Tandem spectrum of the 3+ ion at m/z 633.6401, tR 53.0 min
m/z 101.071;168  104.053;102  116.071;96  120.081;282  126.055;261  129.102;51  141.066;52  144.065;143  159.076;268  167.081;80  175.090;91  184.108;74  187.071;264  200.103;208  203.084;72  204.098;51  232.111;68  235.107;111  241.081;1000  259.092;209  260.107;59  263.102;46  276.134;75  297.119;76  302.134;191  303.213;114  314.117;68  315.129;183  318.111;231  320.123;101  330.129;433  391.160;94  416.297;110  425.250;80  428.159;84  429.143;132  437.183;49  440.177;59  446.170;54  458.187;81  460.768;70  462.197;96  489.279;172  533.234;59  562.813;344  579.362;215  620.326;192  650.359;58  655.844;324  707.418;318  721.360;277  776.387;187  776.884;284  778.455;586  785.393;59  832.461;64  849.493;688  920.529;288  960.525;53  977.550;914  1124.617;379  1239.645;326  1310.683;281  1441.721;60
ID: (ac)-TDAQMADFGAAAQYLRK (confidence 0.99)
Molecular formula: C82H127N23O27S
Monoisotopic mass: 1897.8992 Da
Explained intensity: 91%
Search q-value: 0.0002
From protein: Myosin-6 (MYH6, P13533)
Location: 2-18
Organism: Homo sapiens
Observed mass: 1897.898 Da
Explained peaks:
m/z 101.071;168 [Imm-Q]  104.053;102 [Imm-M]  116.071;96 [a1]  120.081;282 [Imm-F]  126.055;261 [unknown]  129.102;51 [y1-H2O]  141.066;52 [unknown]  144.065;143 [b1]  159.076;268 [int(DA-CO)]  167.081;80 [unknown]  175.090;91 [int(MA-CO)]  184.108;74 [unknown]  187.071;264 [int(DA)]  200.103;208 [int(AQ)]  203.084;72 [int(MA)]  204.098;51 [unknown]  232.111;68 [int(QM-CO)]  235.107;111 [int(DF-CO)]  241.081;1000 [b2-H2O]  259.092;209 [b2]  260.107;59 [int(QM)]  263.102;46 [int(DF)]  276.134;75 [int(FGA)]  297.119;76 [unknown]  302.134;191 [a3]  303.213;114 [y2]  314.117;68 [unknown]  315.129;183 [int(DAQ)]  318.111;231 [int(MAD)]  320.123;101 [int(DFG)]  330.129;433 [b3]  391.160;94 [int(ADFG)]  416.297;110 [y3]  425.250;80 [y7²⁺]  428.159;84 [unknown]  429.143;132 [unknown]  437.183;49 [unknown]  440.177;59 [b4-H2O]  446.170;54 [int(DAQM)]  458.187;81 [b4]  460.768;70 [y8²⁺]  462.197;96 [unknown]  489.279;172 [y9²⁺]  533.234;59 [unknown]  562.813;344 [y10²⁺]  579.362;215 [y4]  620.326;192 [y11²⁺]  650.359;58 [unknown]  655.844;324 [y12²⁺]  707.418;318 [y5]  721.360;277 [y13²⁺]  776.387;187 [y14-H2O²⁺]  776.884;284 [y14-NH3²⁺]  778.455;586 [y6]  785.393;59 [y14²⁺]  832.461;64 [y7-NH3]  849.493;688 [y7]  920.529;288 [y8]  960.525;53 [y9-NH3]  977.550;914 [y9]  1124.617;379 [y10]  1239.645;326 [y11]  1310.683;281 [y12]  1441.721;60 [y13]

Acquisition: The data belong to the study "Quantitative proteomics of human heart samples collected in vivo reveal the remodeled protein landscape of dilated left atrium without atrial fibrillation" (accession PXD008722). The biological source of the sample is Homo sapiens. Sample conditions: material: right atrium biopsy; clinical group: mitral valve regurgitation; fraction: 11. The protease here was trypsin. Which instrument and fragmentation? Q Exactive and HCD.